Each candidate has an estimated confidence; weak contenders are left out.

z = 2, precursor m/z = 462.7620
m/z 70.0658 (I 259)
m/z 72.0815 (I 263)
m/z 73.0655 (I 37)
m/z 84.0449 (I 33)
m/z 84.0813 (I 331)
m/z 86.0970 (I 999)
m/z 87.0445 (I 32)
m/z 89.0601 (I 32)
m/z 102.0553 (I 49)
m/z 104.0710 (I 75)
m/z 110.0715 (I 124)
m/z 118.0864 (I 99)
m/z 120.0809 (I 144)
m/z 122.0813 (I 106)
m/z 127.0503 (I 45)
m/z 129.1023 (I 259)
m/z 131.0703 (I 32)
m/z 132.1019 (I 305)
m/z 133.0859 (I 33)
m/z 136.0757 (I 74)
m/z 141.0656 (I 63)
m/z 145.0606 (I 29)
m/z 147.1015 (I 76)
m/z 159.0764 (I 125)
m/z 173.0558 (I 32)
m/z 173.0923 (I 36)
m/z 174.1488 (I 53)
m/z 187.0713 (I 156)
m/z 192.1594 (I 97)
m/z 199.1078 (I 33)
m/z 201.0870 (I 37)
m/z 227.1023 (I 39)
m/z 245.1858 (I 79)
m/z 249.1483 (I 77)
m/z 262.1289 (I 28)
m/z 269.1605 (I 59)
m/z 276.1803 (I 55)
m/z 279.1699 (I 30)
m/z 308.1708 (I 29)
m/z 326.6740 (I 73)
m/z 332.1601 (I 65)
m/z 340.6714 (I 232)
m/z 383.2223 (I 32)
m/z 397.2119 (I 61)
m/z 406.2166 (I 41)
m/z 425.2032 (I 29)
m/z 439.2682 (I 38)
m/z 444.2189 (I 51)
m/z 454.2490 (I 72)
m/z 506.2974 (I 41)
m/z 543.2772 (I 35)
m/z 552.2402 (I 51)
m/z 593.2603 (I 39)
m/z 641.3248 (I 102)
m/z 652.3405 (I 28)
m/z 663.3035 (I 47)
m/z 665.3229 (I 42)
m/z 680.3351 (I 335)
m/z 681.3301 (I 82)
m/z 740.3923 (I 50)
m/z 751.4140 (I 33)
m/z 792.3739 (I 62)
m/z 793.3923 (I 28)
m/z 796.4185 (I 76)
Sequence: KDEIGHIL (prob. 0.98)
Monoisotopic mass: 923.5076 Da | Matched intensity: 48% | Backbone bonds with an ion: 5 of 7 | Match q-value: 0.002 | Protein: Activating signal cointegrator 1 complex subunit 3 (ASCC3, Q8N3C0) | Measured neutral mass: 923.509 Da | Order not fixed by the main ion series: D2-I4
Peak assignments: imm. L/I (86.10); b(6) (680.34); imm. K-17 (84.08); y(1) (132.10); b(6)^2 (340.67); imm. H (110.07); y(2) (245.19); y(7) (796.42); parent-17^2 (454.25); b(6)-17^2 (332.16); b(7)^2 (397.21); imm. E (102.06); b(6)-17 (663.30); b(2)-17 (227.10); y(4) (439.27); b(5) (543.28); imm. E-18 (84.04); IGH internal (308.17); a(6) (652.34)

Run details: Source species: Homo sapiens. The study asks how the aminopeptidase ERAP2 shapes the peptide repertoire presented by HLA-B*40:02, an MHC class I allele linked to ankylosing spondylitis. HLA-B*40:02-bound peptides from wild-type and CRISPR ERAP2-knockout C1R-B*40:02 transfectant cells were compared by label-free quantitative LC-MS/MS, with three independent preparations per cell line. Sample conditions: strain: HMy2.C1R transfected with HLA-B*40:02; material: B lymphoblastoid cells; extract: HLA class I-bound peptides (W6/32 immunoaffinity, acid elution). Keep in mind that nobody digested this sample with a protease before measuring it. How were the spectra acquired? On Q Exactive, using HCD.